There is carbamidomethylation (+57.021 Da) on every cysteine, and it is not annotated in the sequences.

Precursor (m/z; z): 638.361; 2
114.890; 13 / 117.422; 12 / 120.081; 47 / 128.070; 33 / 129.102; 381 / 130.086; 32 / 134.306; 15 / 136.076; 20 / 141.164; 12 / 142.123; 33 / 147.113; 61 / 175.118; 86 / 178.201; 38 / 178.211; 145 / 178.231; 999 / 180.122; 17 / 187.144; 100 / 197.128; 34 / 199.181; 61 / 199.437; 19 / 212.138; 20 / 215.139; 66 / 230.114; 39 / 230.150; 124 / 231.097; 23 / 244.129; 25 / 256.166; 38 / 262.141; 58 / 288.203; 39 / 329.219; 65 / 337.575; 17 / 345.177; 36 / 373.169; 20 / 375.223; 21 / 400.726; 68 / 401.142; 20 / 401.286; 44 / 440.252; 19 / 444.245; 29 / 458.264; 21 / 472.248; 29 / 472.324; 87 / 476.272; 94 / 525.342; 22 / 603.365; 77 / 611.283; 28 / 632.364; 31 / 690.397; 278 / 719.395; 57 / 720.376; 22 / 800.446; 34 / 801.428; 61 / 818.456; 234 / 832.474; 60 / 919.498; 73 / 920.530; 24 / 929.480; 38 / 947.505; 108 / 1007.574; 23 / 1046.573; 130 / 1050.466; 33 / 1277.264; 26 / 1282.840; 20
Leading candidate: TKVDISGVTLDK
Posterior probability: 0.99
PTMs: none; Share of listed intensity explained: 33%; Bond coverage: 9 of 11; Order taken from the database: T1-K2, G7-V8
Fragment annotation:
114.890; 13 (unassigned) / 117.422; 12 (unassigned) / 120.081; 47 (unassigned) / 128.070; 33 (unassigned) / 129.102; 381 (y1-H2O) / 130.086; 32 (y1-NH3) / 134.306; 15 (unassigned) / 136.076; 20 (unassigned) / 141.164; 12 (unassigned) / 142.123; 33 (unassigned) / 147.113; 61 (y1) / 175.118; 86 (unassigned) / 178.201; 38 (unassigned) / 178.211; 145 (unassigned) / 178.231; 999 (unassigned) / 180.122; 17 (unassigned) / 187.144; 100 (unassigned) / 197.128; 34 (unassigned) / 199.181; 61 (unassigned) / 199.437; 19 (unassigned) / 212.138; 20 (b2-H2O) / 215.139; 66 (unassigned) / 230.114; 39 (unassigned) / 230.150; 124 (b2) / 231.097; 23 (unassigned) / 244.129; 25 (y2-H2O) / 256.166; 38 (unassigned) / 262.141; 58 (y2) / 288.203; 39 (unassigned) / 329.219; 65 (b3) / 337.575; 17 (unassigned) / 345.177; 36 (internal-SGVT) / 373.169; 20 (internal-DISG) / 375.223; 21 (y3) / 400.726; 68 (b8(2+)) / 401.142; 20 (unassigned) / 401.286; 44 (unassigned) / 440.252; 19 (unassigned) / 444.245; 29 (b4) / 458.264; 21 (y4-H2O) / 472.248; 29 (unassigned) / 472.324; 87 (unassigned) / 476.272; 94 (y4) / 525.342; 22 (unassigned) / 603.365; 77 (unassigned) / 611.283; 28 (unassigned) / 632.364; 31 (y6) / 690.397; 278 (unassigned) / 719.395; 57 (y7) / 720.376; 22 (unassigned) / 800.446; 34 (b8) / 801.428; 61 (unassigned) / 818.456; 234 (unassigned) / 832.474; 60 (y8) / 919.498; 73 (unassigned) / 920.530; 24 (unassigned) / 929.480; 38 (unassigned) / 947.505; 108 (y9) / 1007.574; 23 (unassigned) / 1046.573; 130 (y10) / 1050.466; 33 (unassigned) / 1277.264; 26 (unassigned) / 1282.840; 20 (unassigned)

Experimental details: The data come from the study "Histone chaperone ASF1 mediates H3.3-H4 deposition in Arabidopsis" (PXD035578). The analysed material came from Arabidopsis thaliana. Sample details: strain: Col-0; method: IP-MS, 140 min gradient, Orbitrap. The protein sample was treated with trypsin for digestion. Ions fragmented via HCD.